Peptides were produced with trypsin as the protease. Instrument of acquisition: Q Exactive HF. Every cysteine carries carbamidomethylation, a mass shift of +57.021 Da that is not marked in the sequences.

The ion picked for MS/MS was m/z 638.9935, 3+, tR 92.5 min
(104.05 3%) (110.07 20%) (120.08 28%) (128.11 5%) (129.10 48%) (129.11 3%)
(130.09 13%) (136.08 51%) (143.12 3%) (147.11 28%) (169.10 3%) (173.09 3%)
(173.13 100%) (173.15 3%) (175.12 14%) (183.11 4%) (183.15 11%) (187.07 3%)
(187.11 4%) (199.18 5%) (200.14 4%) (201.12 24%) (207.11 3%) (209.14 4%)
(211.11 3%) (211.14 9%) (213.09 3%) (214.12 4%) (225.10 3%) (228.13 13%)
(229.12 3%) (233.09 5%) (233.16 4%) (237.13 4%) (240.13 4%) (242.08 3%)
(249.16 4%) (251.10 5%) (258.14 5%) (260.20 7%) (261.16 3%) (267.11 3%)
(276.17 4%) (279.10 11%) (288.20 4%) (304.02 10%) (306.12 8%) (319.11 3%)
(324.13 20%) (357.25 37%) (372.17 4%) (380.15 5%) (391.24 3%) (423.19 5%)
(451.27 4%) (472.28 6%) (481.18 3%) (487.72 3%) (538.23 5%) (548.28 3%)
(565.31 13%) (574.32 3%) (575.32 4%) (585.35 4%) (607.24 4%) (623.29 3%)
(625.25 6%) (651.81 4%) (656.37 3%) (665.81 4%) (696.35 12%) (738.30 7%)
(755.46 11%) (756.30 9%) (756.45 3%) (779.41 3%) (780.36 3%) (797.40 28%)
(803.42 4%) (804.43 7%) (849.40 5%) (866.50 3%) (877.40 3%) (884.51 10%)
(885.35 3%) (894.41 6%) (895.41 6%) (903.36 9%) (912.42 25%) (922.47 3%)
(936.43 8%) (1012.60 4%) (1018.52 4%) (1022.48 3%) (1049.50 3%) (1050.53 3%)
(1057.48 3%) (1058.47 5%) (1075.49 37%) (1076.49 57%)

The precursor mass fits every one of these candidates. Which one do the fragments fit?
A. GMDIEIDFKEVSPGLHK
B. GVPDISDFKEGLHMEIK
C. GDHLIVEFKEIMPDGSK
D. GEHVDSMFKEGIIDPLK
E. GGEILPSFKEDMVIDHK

D
Totals of matched b and y ions: 3 for A, 2 for B, 3 for C, 13 for D and 1 for E.

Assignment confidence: almost certain, 99%
Assignments:
ion	m/z
y1-18	129.10
y3	357.25
immonium F	120.08
y1	147.11
immonium H	110.07
b3	324.13
y1-17	130.09
y7	755.46
y8	884.51
b7	756.30
b3-18	306.12
y2	260.20
y4	472.28
b5	538.23
b4	423.19
y9	1012.60
b12^2	665.81
b6-18	607.24
immonium M	104.05
b2	187.07
internal DSMF	481.18
y8-18	866.50
b8-18	885.35